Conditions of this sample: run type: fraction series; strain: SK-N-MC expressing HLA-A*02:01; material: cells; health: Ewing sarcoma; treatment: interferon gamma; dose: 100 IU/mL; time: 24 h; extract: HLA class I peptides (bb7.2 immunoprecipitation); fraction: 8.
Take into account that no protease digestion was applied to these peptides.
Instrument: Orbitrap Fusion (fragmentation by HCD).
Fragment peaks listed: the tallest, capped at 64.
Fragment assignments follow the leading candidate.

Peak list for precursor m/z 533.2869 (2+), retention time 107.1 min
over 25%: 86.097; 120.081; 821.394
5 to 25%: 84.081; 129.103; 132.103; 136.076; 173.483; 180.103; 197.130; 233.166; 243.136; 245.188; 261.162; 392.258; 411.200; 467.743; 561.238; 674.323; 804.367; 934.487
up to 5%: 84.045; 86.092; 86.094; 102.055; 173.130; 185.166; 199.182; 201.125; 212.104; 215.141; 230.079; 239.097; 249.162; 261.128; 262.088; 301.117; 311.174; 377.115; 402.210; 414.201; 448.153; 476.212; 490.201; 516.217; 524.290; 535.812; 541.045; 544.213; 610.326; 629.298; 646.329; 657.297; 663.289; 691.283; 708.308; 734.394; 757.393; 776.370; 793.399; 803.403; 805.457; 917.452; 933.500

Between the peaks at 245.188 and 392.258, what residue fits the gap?
The separation is 147.070, consistent with phenylalanine (F) at residue mass 147.068.

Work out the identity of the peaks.
  132.103 y1+
  245.188 y2+
  392.258 y3+
  805.457 y7+
  261.128 b2+
  490.201 b4+
  561.238 b5+
  674.323 b6+
  821.394 b7+
  934.487 b8+
  197.130 b2-CH4SO+
  311.174 b3-CH4SO+
  544.213 b5-NH3+
  610.326 b6-CH4SO+
  657.297 b6-NH3+
  757.393 b7-CH4SO+
  804.367 b7-NH3+
  917.452 b8-NH3+
  646.329 a6+
  793.399 a7+
  524.290 parent-H2O++
  230.079 int. ND
  233.166 int. IF-CO
  261.162 int. IF
  262.088 int. M(ox)N
  301.117 int. NDA
  377.115 int. M(ox)ND
  414.201 int. NDAI
  448.153 int. M(ox)NDA
  86.097 immonium L/I
  120.081 immonium F

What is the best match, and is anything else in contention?
LM(ox)NDAIFLL
P(correct): 99%

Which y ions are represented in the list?
y1, y2, y3 and y7.

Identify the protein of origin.
Ubiquitin conjugation factor E4 A (UBE4A, Q14139), residues 791 to 799.

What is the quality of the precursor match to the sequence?
The calculated m/z comes out at 533.2861, for an error of +1.5 ppm.

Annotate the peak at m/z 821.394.
The peak at m/z 821.394 is the ion b7+, which here means the first 7 residues (LMNDAIF), charge 1+.